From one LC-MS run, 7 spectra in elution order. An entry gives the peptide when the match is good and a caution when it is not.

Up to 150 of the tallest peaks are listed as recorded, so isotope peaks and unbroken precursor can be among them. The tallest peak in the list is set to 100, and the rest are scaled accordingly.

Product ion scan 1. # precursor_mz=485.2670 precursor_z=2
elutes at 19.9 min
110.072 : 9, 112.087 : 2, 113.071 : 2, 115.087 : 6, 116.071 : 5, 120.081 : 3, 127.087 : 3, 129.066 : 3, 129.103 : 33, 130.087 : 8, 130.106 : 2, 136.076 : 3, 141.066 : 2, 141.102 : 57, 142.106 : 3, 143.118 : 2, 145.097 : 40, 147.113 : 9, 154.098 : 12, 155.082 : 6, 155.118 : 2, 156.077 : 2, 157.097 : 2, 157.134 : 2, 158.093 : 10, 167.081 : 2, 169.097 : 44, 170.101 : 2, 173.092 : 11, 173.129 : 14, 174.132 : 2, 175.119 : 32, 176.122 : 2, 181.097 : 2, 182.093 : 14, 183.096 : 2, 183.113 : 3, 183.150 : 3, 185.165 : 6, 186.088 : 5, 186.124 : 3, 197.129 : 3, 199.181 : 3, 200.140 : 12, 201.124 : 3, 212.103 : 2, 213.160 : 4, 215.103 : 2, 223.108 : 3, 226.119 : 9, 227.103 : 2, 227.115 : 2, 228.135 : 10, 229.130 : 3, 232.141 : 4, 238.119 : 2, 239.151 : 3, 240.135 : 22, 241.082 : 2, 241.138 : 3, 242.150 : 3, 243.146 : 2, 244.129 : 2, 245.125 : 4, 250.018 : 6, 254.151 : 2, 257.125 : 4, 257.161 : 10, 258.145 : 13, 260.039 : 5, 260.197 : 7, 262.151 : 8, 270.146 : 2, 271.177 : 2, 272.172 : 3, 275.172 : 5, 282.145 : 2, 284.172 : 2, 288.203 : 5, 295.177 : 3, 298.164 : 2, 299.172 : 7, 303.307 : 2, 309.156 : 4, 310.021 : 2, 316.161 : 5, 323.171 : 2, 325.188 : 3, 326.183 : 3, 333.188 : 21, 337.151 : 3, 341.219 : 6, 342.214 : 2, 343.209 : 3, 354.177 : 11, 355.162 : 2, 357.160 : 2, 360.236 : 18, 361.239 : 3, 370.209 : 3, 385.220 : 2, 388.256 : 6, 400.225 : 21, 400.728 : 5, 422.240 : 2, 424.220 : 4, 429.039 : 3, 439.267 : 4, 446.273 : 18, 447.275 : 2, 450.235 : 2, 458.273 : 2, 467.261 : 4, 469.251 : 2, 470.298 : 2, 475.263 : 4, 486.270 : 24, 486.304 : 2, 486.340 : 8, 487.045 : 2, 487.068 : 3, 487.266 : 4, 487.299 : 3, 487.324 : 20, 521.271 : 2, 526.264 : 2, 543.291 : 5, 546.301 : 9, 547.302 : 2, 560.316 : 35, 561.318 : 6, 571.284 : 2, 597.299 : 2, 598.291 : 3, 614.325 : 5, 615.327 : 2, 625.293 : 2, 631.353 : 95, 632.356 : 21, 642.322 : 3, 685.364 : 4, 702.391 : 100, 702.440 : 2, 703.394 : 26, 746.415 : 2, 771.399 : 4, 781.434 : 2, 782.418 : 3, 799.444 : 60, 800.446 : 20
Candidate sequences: none found

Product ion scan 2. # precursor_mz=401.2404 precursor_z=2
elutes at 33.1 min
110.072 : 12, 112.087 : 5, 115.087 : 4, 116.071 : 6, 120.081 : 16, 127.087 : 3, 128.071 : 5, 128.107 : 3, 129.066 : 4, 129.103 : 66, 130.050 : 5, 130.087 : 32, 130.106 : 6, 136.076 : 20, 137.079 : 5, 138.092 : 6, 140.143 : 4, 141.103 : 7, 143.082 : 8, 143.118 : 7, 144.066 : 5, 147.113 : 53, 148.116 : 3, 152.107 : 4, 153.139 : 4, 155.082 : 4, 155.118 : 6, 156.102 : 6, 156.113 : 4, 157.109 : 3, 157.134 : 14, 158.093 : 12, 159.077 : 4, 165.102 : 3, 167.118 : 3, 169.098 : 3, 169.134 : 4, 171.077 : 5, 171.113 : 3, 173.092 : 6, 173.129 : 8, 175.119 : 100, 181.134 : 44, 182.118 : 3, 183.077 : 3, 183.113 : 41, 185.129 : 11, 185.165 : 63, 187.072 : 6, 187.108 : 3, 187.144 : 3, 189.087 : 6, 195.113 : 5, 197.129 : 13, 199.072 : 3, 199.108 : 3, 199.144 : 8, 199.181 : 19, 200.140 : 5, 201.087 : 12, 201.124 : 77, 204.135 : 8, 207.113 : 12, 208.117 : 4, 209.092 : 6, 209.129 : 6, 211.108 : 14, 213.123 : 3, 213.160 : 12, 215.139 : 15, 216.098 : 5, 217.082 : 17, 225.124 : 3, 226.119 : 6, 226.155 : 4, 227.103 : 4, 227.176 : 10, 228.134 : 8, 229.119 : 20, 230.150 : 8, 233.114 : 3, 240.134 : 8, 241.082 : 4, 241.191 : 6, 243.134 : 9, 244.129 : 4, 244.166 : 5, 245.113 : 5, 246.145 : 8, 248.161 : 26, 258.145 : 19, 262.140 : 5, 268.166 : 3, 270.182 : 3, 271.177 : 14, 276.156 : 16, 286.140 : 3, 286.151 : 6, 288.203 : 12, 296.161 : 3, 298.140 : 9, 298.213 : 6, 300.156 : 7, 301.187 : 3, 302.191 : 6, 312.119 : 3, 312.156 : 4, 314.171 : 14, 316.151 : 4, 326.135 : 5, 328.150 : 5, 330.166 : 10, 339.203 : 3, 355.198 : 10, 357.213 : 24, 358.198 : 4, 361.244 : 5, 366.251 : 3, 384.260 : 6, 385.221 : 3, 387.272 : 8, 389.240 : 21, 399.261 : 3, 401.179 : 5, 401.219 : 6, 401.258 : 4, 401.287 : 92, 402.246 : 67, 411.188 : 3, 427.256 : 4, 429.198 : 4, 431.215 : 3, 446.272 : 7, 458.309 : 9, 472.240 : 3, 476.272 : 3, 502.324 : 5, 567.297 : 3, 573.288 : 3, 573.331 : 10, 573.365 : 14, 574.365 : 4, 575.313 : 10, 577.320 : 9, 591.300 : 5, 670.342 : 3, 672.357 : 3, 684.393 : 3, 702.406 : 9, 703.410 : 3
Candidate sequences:
1. VEAILEK	90%
What each peak is:
- y_1, 147.113
- y_2, 276.156
- y_3, 389.240
- y_4, 502.324
- y_5, 573.365
- y_6, 702.406
- b_2, 229.119
- b_3, 300.156
- y_1-H2O, 129.103
- y_1-NH3, 130.087
- y_2-H2O, 258.145
- y_6-H2O, 684.393
- b_2-H2O, 211.108
- a_2, 201.124
- internal-EAI-H2O, 296.161
- internal-AIL, 298.213
- internal-EAI, 314.171
- internal-EAIL, 427.256
- y_1-H2O iso1, 130.106
- y_1 iso1, 148.116
- y_5 iso1, 574.365
- y_6 iso1, 703.410

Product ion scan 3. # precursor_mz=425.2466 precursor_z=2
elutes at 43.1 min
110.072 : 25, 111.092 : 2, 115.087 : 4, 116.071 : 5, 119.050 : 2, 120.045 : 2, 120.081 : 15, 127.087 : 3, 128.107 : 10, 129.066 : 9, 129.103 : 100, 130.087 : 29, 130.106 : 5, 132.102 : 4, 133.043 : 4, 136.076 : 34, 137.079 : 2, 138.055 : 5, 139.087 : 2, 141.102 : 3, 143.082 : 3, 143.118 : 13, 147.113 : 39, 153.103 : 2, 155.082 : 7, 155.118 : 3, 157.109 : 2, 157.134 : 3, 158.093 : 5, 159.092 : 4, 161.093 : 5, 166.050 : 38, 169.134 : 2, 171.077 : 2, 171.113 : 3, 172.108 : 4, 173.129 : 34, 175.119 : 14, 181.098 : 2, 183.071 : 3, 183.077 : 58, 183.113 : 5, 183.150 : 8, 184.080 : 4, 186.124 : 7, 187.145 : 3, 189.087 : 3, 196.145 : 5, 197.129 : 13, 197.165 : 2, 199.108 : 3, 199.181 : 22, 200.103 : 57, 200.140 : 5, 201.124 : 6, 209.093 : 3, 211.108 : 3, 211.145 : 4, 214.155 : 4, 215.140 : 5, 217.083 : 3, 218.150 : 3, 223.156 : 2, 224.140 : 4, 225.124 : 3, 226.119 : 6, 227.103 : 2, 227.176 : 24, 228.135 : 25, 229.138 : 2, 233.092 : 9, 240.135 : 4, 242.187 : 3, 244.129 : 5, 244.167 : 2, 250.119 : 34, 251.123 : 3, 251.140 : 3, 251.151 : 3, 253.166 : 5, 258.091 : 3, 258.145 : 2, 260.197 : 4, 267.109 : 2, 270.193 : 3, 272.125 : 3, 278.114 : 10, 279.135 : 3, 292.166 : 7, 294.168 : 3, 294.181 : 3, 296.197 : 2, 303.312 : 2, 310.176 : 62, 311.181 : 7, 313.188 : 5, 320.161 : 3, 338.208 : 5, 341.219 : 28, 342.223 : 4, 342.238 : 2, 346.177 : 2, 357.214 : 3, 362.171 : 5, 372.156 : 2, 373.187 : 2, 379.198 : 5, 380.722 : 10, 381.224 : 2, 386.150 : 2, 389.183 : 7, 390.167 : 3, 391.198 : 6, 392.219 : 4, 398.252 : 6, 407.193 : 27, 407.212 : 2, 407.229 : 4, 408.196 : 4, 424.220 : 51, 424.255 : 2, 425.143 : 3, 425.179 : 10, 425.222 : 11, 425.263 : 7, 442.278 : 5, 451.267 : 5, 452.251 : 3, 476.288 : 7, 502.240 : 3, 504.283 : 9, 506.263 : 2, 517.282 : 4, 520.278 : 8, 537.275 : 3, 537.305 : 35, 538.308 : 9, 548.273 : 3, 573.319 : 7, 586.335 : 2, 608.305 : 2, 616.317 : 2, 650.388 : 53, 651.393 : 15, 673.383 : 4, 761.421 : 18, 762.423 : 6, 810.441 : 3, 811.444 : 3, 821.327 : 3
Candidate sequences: no reliable match

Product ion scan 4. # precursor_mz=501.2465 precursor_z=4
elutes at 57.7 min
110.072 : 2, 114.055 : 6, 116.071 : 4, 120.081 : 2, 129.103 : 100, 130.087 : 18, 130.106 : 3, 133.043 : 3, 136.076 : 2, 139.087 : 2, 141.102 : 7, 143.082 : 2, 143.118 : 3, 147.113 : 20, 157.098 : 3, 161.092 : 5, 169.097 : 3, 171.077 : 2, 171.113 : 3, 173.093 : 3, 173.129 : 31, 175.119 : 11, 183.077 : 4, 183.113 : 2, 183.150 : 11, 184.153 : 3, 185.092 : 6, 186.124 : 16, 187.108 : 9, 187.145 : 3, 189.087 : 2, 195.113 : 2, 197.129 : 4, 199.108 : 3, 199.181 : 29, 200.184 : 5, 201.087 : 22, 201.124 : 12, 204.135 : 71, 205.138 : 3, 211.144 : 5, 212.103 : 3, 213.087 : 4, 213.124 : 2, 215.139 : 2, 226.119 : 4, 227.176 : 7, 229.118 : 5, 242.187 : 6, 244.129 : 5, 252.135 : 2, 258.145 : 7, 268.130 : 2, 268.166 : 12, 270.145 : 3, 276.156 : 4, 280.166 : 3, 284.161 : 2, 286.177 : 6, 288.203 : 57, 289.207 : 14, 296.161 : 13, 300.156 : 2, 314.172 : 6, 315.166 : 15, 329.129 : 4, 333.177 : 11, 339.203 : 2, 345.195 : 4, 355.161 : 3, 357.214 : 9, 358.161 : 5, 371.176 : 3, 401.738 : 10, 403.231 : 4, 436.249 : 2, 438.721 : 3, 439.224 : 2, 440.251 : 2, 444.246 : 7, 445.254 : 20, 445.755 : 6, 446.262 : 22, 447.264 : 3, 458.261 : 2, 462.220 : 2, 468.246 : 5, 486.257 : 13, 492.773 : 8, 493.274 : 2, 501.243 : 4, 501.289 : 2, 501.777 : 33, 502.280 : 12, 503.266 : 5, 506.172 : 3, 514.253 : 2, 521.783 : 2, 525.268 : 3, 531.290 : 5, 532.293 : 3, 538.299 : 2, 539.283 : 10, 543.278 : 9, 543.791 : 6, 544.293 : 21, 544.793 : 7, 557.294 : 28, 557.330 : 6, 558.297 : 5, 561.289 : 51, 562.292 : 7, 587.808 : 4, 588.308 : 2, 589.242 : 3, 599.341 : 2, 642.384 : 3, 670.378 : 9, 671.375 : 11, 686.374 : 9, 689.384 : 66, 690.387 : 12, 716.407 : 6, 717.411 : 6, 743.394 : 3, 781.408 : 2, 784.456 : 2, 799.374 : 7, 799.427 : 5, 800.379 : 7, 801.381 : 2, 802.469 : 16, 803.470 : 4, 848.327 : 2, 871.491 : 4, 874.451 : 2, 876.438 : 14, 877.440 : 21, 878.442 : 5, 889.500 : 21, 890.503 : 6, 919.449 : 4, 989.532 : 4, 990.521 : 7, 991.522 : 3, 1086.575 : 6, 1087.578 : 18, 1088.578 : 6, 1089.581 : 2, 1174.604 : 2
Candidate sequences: no peptide assigned

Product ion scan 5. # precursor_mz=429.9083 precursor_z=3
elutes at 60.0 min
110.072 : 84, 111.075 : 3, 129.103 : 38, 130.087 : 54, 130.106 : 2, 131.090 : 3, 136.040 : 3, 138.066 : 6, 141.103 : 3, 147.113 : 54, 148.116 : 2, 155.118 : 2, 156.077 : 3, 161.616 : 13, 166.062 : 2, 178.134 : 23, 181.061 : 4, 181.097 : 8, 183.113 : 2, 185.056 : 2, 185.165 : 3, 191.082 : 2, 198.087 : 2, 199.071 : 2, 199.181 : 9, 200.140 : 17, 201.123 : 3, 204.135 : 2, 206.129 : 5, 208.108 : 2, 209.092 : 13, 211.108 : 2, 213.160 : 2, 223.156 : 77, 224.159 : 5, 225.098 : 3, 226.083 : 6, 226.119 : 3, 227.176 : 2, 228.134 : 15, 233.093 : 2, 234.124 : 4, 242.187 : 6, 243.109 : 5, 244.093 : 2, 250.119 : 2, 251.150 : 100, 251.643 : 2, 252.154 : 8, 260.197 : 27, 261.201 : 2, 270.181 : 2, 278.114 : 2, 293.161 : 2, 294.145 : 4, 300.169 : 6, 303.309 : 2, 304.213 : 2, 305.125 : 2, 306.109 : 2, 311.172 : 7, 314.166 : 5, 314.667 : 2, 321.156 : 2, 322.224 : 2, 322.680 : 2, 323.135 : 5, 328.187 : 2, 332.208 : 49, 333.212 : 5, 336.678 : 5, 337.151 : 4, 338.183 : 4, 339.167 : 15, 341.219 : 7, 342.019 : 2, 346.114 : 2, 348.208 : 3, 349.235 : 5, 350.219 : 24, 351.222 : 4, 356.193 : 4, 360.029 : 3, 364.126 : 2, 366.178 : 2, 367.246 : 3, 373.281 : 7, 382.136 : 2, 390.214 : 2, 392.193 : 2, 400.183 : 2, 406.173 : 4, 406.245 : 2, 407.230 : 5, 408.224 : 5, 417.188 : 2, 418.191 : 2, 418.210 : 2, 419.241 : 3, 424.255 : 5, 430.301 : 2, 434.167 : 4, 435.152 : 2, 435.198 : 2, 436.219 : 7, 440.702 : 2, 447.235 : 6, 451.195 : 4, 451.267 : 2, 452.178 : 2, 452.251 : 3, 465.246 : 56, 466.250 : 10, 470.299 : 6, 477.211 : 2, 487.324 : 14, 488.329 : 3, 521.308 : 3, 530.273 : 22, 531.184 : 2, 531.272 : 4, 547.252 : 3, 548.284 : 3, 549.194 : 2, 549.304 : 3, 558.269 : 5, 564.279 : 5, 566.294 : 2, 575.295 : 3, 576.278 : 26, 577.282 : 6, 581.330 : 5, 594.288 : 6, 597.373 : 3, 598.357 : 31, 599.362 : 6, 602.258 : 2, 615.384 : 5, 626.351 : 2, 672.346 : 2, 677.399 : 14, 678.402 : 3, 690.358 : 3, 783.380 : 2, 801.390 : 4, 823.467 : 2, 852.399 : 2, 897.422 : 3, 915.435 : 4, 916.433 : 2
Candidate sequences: unknown

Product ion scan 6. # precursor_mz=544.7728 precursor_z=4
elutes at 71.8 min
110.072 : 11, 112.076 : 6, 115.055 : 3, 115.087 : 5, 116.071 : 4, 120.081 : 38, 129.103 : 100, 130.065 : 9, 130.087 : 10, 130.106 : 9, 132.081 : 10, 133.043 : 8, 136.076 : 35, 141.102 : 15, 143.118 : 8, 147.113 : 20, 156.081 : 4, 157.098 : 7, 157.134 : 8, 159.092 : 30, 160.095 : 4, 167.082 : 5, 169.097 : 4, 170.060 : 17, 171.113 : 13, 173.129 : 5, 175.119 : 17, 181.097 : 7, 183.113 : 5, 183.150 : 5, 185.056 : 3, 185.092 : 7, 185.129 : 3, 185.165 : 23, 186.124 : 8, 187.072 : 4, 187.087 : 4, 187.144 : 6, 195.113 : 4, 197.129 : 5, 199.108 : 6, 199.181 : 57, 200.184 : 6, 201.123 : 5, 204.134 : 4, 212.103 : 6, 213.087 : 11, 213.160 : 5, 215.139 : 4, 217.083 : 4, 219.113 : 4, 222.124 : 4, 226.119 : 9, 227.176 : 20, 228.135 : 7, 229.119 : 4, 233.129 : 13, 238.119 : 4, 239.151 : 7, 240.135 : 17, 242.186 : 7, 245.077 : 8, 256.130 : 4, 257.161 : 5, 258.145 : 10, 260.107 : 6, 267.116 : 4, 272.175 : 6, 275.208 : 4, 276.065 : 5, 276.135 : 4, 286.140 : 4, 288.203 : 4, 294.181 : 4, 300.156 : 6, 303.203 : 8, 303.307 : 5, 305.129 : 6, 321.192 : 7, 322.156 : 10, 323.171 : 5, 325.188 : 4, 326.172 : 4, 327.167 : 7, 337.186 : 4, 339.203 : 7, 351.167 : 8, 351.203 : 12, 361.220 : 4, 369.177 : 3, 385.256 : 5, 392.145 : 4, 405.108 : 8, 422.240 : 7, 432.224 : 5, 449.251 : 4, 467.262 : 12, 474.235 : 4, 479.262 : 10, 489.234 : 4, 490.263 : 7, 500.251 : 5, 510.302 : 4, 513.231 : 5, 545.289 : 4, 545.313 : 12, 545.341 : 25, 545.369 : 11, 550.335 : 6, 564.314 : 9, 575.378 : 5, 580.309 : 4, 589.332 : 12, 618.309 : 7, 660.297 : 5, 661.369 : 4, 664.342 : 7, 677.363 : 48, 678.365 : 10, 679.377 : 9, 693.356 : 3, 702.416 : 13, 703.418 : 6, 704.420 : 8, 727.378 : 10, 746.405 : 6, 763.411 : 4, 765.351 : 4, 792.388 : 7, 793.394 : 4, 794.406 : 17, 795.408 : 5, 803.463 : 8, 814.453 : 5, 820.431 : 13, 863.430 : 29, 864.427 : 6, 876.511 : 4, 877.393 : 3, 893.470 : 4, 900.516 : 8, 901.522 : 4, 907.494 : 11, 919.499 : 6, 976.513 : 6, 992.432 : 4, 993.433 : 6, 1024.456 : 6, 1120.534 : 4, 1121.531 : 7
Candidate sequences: unknown
Part of the spectrum fits: LLADPTGAFGK [z=2] - y_1 147.113, y_2 204.134, b_2 227.176, y_3 351.203, y_4 422.240, y_5 479.262, y_6 580.309, y_7 677.363, y_8 792.388, y_9 863.430, y_10 976.513

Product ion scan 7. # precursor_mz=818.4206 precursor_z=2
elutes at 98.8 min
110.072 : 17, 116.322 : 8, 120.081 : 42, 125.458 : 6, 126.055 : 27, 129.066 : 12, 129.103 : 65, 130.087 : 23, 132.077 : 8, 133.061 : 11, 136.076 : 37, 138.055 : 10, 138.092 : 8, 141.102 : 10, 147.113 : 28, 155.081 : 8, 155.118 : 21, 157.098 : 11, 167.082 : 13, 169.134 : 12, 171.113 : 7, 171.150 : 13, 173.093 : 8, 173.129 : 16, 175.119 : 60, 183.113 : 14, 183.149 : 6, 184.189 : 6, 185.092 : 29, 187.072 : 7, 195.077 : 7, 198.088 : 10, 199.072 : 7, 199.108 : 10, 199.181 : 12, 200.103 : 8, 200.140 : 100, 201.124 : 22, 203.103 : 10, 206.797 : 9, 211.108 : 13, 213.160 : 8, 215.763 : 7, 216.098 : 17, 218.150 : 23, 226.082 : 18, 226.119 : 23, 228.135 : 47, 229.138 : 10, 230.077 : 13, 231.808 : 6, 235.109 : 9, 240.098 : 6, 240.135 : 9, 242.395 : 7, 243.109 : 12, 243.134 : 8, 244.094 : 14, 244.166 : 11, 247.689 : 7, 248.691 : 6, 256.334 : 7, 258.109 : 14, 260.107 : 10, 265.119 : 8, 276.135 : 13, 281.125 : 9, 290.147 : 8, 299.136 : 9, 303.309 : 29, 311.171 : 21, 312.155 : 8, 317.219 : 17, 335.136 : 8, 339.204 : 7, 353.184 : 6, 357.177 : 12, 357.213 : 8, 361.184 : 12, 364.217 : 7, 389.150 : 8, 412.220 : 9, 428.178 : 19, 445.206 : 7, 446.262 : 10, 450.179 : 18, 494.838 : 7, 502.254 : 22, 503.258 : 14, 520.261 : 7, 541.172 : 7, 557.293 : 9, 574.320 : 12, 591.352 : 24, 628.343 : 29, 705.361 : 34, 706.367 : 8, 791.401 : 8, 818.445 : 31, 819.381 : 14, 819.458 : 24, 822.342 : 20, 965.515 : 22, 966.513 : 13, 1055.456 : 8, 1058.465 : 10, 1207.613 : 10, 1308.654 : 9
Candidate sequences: unassigned

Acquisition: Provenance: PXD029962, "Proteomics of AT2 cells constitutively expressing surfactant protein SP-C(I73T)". Species: Mus musculus. Experimental condition: strain: C57BL/6J; material: isolated lung alveolar type 2 cells; genotype: Sftpc I73T knock-in (I73T/CreERT). Protease used: trypsin. Instrument: Q Exactive HF (fragmentation by HCD).